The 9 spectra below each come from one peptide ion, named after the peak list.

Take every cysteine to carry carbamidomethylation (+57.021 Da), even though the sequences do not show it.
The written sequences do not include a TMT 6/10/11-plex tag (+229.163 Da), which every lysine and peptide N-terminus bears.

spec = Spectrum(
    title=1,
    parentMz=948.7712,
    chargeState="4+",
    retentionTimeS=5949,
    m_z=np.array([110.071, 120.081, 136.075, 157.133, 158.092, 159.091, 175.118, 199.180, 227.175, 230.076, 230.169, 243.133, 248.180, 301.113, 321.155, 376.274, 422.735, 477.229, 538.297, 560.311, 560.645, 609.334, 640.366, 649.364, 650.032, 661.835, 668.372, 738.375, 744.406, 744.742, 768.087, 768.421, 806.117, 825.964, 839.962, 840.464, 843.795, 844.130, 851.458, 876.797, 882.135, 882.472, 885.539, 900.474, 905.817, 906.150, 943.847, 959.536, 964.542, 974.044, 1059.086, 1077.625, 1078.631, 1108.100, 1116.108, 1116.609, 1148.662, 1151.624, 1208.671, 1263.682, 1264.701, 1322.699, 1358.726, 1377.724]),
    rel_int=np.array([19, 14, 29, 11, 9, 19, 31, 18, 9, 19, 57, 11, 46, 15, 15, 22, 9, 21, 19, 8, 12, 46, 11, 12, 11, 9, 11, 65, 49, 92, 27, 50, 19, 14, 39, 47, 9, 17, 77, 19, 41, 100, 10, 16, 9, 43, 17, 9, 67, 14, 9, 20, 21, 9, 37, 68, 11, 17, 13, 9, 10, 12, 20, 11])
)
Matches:
- RGQICWYQKPGIGLDAINDALLLEASIYR [0.99]
Bonds covered: 16 of 28
Annotation:
m/z 175.118: y1
m/z 538.297: y4
m/z 609.334: y5
m/z 738.375: y6
m/z 851.458: y7
m/z 964.542: y8
m/z 1077.625: y9
m/z 1148.662: y10
m/z 1263.682: y11
m/z 1377.724: y12
m/z 422.735: b5++
m/z 839.962: b9++
m/z 560.311: b9+++
m/z 649.364: b12+++
m/z 668.372: b13+++
m/z 1116.108: b15++
m/z 744.406: b15+++
m/z 1151.624: b16++
m/z 768.087: b16+++
m/z 843.795: b18+++
m/z 1322.699: b19++
m/z 882.135: b19+++
m/z 905.817: b20+++
m/z 158.092: y1-NH3
m/z 321.155: y2-NH3
m/z 199.180: int LL-CO
m/z 227.175: int LL
m/z 230.076: int ND
m/z 243.133: int LE
m/z 301.113: int NDA
m/z 136.075: immonium Y
m/z 159.091: immonium W
m/z 230.169: cleaved tag
m/z 560.645: b9+++ isotope
m/z 744.742: b15+++ isotope
m/z 768.421: b16+++ isotope
m/z 840.464: b9++ isotope
m/z 844.130: b18+++ isotope
m/z 882.472: b19+++ isotope
m/z 1078.631: y9 isotope
m/z 1116.609: b15++ isotope

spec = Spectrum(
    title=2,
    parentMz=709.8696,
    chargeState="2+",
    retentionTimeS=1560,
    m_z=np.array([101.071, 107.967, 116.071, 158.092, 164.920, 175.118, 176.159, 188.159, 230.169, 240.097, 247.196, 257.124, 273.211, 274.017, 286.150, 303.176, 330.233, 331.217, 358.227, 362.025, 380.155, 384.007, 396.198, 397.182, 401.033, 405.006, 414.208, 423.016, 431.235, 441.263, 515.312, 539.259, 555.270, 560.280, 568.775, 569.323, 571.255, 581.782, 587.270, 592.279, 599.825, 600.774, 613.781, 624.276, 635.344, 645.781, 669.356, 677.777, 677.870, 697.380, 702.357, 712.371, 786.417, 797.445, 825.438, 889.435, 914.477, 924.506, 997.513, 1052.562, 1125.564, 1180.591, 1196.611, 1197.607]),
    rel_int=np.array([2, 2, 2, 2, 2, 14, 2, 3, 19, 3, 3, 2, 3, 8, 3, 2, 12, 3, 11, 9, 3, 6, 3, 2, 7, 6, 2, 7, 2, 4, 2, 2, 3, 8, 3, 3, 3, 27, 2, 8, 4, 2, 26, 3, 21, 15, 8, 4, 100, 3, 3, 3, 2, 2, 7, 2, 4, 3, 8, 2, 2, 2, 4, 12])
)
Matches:
- QM(ox)QQQVQQR [0.90]
Bonds covered: 7 of 8
Annotation:
m/z 175.118: y1
m/z 303.176: y2
m/z 431.235: y3
m/z 786.417: y6
m/z 914.477: y7
m/z 358.227: b1
m/z 889.435: b5
m/z 158.092: y1-NH3
m/z 286.150: y2-NH3
m/z 414.208: y3-NH3
m/z 997.513: y8-CH4SO
m/z 441.263: b2-CH4SO
m/z 569.323: b3-CH4SO
m/z 697.380: b4-CH4SO
m/z 825.438: b5-CH4SO
m/z 924.506: b6-CH4SO
m/z 1052.562: b7-CH4SO
m/z 330.233: a1
m/z 677.870: p-CH4SO++
m/z 101.071: immonium Q
m/z 230.169: cleaved tag

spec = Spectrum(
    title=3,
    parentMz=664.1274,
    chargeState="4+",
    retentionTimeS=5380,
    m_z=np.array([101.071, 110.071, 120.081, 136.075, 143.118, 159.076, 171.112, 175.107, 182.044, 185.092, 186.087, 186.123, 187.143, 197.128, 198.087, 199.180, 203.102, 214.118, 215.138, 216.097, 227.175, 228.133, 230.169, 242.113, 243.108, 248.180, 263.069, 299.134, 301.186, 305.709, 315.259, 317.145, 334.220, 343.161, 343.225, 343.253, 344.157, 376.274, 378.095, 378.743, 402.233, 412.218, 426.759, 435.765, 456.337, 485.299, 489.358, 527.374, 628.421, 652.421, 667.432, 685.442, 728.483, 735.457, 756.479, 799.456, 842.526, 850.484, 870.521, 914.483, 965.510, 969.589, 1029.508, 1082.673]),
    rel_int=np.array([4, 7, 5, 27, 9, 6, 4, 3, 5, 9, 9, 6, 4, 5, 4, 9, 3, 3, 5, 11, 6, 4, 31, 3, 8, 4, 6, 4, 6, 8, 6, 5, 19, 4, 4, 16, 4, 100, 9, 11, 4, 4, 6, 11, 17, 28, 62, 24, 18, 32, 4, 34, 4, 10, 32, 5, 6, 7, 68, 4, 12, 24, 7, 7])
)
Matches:
- ILATGANVILTTGGIDDM(ox)YLK [0.99]
Bonds covered: 15 of 20
Annotation:
m/z 376.274: y1
m/z 489.358: y2
m/z 652.421: y3
m/z 799.456: y4
m/z 914.483: y5
m/z 1029.508: y6
m/z 343.253: b1
m/z 456.337: b2
m/z 527.374: b3
m/z 628.421: b4
m/z 685.442: b5
m/z 756.479: b6
m/z 870.521: b7
m/z 969.589: b8
m/z 1082.673: b9
m/z 735.457: y4-CH4SO
m/z 850.484: y5-CH4SO
m/z 965.510: y6-CH4SO
m/z 667.432: b5-H2O
m/z 315.259: a1
m/z 728.483: a6
m/z 842.526: a7
m/z 143.118: int GI-CO
m/z 159.076: int TG
m/z 171.112: int GI
m/z 175.107: int TT-CO
m/z 185.092: int TT-H2O
m/z 186.087: int AN
m/z 186.123: int NV-CO
m/z 187.143: int LT-CO
m/z 197.128: int LT-H2O
m/z 198.087: int TGG-H2O
m/z 199.180: int IL-CO
m/z 203.102: int TT
m/z 214.118: int NV
m/z 215.138: int LT
m/z 216.097: int TGG
m/z 227.175: int IL
m/z 228.133: int GGI
m/z 243.108: int GAN
m/z 263.069: int DM(ox)
m/z 317.145: int TTGG
m/z 343.161: int GGID
m/z 344.157: int TGAN
m/z 378.095: int DDM(ox)
m/z 136.075: immonium Y
m/z 230.169: cleaved tag

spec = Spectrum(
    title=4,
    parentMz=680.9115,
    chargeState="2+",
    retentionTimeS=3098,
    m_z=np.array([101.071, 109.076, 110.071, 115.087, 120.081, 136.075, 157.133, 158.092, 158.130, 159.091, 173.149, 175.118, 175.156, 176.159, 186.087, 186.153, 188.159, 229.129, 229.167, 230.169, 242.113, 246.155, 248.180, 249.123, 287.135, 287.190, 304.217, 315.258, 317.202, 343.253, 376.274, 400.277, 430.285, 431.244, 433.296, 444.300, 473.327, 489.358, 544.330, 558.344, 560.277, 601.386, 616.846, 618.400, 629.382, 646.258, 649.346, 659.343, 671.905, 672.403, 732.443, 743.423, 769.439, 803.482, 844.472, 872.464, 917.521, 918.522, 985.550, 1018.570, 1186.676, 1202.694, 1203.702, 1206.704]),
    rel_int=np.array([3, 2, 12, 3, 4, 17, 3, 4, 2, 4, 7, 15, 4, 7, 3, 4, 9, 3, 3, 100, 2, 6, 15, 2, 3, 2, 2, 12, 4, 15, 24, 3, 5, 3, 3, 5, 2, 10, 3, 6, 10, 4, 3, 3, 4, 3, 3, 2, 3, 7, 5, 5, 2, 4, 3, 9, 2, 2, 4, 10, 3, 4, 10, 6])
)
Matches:
- ITNANELK [0.99]
Bonds covered: 7 of 7
Annotation:
m/z 376.274: y1
m/z 489.358: y2
m/z 618.400: y3
m/z 732.443: y4
m/z 803.482: y5
m/z 917.521: y6
m/z 1018.570: y7
m/z 343.253: b1
m/z 444.300: b2
m/z 558.344: b3
m/z 629.382: b4
m/z 743.423: b5
m/z 872.464: b6
m/z 985.550: b7
m/z 315.258: a1
m/z 601.386: a4
m/z 844.472: a6
m/z 671.905: p-H2O++
m/z 672.403: p-NH3++
m/z 287.135: int TNA
m/z 230.169: cleaved tag
m/z 918.522: y6 isotope

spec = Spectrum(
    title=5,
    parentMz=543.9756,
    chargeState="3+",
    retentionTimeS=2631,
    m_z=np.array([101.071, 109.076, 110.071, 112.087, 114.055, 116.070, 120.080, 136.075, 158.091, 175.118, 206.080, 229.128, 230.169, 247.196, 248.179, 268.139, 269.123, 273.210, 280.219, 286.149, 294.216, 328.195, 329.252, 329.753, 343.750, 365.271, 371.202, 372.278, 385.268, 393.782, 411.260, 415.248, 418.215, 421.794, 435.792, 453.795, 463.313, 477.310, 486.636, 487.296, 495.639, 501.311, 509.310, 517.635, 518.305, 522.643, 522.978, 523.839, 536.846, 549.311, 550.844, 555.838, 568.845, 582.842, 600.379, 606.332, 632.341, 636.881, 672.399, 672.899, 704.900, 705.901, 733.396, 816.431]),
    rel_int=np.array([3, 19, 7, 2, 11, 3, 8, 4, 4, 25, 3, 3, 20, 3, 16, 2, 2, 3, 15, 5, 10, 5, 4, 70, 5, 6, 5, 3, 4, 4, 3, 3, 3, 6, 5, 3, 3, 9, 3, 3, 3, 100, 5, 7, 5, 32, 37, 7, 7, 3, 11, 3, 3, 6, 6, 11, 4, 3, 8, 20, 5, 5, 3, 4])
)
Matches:
- KVM(ox)TM(ox)FVQR [0.90]
Bonds covered: 4 of 8
Annotation:
m/z 175.118: y1
m/z 549.311: y4
m/z 294.216: b1++
m/z 343.750: b2++
m/z 158.091: y1-NH3
m/z 286.149: y2-NH3
m/z 733.396: y6-CH4SO
m/z 606.332: b6-NH3++
m/z 522.643: p-CH4SO+++
m/z 101.071: immonium Q
m/z 112.087: immonium R-NH3
m/z 120.080: immonium F
m/z 230.169: cleaved tag
m/z 522.978: p-CH4SO+++ isotope

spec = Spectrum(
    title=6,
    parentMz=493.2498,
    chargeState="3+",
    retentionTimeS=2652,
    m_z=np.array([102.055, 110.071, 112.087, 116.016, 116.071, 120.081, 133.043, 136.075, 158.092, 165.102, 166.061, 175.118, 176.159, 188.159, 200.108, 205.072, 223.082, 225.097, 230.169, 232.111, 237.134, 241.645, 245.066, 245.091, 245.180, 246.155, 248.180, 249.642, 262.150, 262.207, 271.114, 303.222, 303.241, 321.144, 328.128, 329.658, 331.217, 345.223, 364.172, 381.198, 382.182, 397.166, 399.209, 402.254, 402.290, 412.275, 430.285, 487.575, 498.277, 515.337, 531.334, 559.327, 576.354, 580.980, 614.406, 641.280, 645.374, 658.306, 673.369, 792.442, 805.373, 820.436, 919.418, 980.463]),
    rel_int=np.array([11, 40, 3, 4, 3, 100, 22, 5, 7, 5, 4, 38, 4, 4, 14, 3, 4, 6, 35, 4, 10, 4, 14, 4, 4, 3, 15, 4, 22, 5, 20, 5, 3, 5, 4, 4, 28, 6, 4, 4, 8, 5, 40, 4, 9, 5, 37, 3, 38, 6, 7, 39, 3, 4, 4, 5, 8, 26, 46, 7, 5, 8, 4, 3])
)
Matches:
- TVENFCVHSR [0.99]
Bonds covered: 9 of 9
Annotation:
m/z 175.118: y1
m/z 262.150: y2
m/z 399.209: y3
m/z 200.108: y3++
m/z 498.277: y4
m/z 249.642: y4++
m/z 658.306: y5
m/z 329.658: y5++
m/z 805.373: y6
m/z 919.418: y7
m/z 331.217: b1
m/z 430.285: b2
m/z 559.327: b3
m/z 673.369: b4
m/z 820.436: b5
m/z 980.463: b6
m/z 158.092: y1-NH3
m/z 381.198: y3-H2O
m/z 382.182: y3-NH3
m/z 641.280: y5-NH3
m/z 321.144: y5-NH3++
m/z 412.275: b2-H2O
m/z 303.222: a1
m/z 402.290: a2
m/z 531.334: a3
m/z 645.374: a4
m/z 792.442: a5
m/z 487.575: p-NH3+++
m/z 225.097: int HS
m/z 237.134: int VH
m/z 397.166: int CVH
m/z 102.055: immonium E
m/z 110.071: immonium H
m/z 112.087: immonium R-NH3
m/z 120.081: immonium F
m/z 133.043: immonium C(cam)
m/z 230.169: cleaved tag

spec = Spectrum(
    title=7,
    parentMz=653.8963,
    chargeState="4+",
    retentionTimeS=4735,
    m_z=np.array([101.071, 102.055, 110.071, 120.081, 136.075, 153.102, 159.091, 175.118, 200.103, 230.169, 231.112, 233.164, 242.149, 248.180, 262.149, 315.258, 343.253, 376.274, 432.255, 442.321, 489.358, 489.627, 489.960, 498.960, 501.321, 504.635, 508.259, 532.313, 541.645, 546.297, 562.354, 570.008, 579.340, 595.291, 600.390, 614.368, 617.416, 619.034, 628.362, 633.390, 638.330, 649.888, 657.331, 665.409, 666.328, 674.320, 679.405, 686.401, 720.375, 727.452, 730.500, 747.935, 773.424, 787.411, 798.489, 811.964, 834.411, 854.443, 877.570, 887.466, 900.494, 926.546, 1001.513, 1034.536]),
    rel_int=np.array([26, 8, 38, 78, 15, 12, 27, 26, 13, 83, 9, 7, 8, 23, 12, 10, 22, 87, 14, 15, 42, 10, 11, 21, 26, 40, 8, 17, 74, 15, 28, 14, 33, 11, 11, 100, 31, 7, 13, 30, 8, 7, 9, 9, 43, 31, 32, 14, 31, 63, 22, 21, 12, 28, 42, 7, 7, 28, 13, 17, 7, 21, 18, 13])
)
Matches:
- LSALQEEKHQLFLQLK [0.99]
Bonds covered: 10 of 15
Annotation:
m/z 376.274: y1
m/z 489.358: y2
m/z 617.416: y3
m/z 730.500: y4
m/z 877.570: y5
m/z 343.253: b1
m/z 501.321: b3
m/z 679.405: b8++
m/z 747.935: b9++
m/z 498.960: b9+++
m/z 811.964: b10++
m/z 541.645: b10+++
m/z 579.340: b11+++
m/z 628.362: b12+++
m/z 600.390: y3-NH3
m/z 315.258: a1
m/z 101.071: immonium Q
m/z 102.055: immonium E
m/z 110.071: immonium H
m/z 120.081: immonium F
m/z 230.169: cleaved tag

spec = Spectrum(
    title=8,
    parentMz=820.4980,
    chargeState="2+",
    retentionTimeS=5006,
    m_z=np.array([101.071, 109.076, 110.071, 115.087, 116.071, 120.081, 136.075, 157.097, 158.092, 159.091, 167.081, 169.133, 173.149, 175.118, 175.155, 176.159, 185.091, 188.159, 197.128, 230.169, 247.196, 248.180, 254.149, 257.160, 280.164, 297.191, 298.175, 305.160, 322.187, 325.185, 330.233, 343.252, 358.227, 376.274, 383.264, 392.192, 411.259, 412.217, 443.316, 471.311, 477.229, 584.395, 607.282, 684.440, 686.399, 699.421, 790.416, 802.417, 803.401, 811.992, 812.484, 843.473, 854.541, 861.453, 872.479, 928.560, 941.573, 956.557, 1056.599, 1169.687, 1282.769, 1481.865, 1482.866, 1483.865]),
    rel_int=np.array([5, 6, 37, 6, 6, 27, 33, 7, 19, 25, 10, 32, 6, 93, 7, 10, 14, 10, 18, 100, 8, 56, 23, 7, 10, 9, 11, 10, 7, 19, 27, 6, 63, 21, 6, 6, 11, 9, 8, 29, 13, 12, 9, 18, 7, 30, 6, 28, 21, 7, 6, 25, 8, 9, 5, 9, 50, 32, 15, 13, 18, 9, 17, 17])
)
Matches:
- QLLDSGLPSLLVR [0.99]
Bonds covered: 8 of 12
Annotation:
m/z 175.118: y1
m/z 684.440: y6
m/z 854.541: y8
m/z 941.573: y9
m/z 1056.599: y10
m/z 1169.687: y11
m/z 1282.769: y12
m/z 358.227: b1
m/z 471.311: b2
m/z 584.395: b3
m/z 699.421: b4
m/z 843.473: b6
m/z 956.557: b7
m/z 158.092: y1-NH3
m/z 257.160: y2-NH3
m/z 330.233: a1
m/z 443.316: a2
m/z 928.560: a7
m/z 811.992: p-NH3++
m/z 280.164: int LPS-H2O
m/z 298.175: int LPS
m/z 411.259: int LPSL
m/z 101.071: immonium Q
m/z 230.169: cleaved tag

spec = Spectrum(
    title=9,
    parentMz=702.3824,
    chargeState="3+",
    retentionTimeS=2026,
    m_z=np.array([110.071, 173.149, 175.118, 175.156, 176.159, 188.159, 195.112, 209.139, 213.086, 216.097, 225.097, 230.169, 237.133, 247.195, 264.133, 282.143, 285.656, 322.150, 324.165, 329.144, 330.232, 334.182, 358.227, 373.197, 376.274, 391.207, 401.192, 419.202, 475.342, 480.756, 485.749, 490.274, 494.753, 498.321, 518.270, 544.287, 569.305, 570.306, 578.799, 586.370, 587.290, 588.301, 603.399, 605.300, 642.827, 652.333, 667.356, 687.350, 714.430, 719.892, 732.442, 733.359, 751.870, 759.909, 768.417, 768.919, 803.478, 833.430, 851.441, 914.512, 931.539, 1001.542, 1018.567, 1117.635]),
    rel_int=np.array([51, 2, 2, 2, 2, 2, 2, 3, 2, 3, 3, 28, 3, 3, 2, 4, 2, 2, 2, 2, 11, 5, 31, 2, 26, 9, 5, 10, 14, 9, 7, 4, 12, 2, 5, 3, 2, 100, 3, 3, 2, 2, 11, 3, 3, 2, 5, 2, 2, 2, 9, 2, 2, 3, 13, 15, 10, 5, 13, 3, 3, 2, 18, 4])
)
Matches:
- QPDPPSHVSQAEQVK [0.99]
Bonds covered: 12 of 14
Annotation:
m/z 376.274: y1
m/z 475.342: y2
m/z 603.399: y3
m/z 732.442: y4
m/z 803.478: y5
m/z 931.539: y6
m/z 1018.567: y7
m/z 1117.635: y8
m/z 719.892: y11++
m/z 768.417: y12++
m/z 358.227: b1
m/z 570.306: b3
m/z 667.356: b4
m/z 851.441: b6
m/z 494.753: b7++
m/z 544.287: b8++
m/z 687.350: b11++
m/z 751.870: b12++
m/z 586.370: y3-NH3
m/z 714.430: y4-H2O
m/z 914.512: y6-NH3
m/z 1001.542: y7-NH3
m/z 759.909: y12-NH3++
m/z 833.430: b6-H2O
m/z 485.749: b7-H2O++
m/z 578.799: b9-H2O++
m/z 642.827: b10-H2O++
m/z 330.232: a1
m/z 195.112: int PP
m/z 209.139: int HV-CO
m/z 213.086: int PD
m/z 216.097: int SQ
m/z 225.097: int SH
m/z 237.133: int HV
m/z 264.133: int PPS-H2O
m/z 282.143: int PPS
m/z 322.150: int PSH
m/z 324.165: int SHV
m/z 329.144: int QAE
m/z 419.202: int PPSH
m/z 518.270: int PPSHV
m/z 605.300: int PPSHVS
m/z 110.071: immonium H
m/z 230.169: cleaved tag
m/z 768.919: y12++ isotope

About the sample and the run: Organism of origin: Mus musculus. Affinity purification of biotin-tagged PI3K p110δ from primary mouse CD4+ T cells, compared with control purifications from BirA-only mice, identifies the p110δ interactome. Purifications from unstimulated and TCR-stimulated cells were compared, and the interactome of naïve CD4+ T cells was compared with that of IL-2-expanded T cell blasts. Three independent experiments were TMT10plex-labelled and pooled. Sample details: material: CD4+ T cell blasts; extract: streptavidin affinity purification; mixed: p110δ-AviTag vs control pull-down, unstimulated vs TCR-stimulated. The digest was prepared with trypsin. How were the spectra acquired? On Q Exactive Plus, using HCD.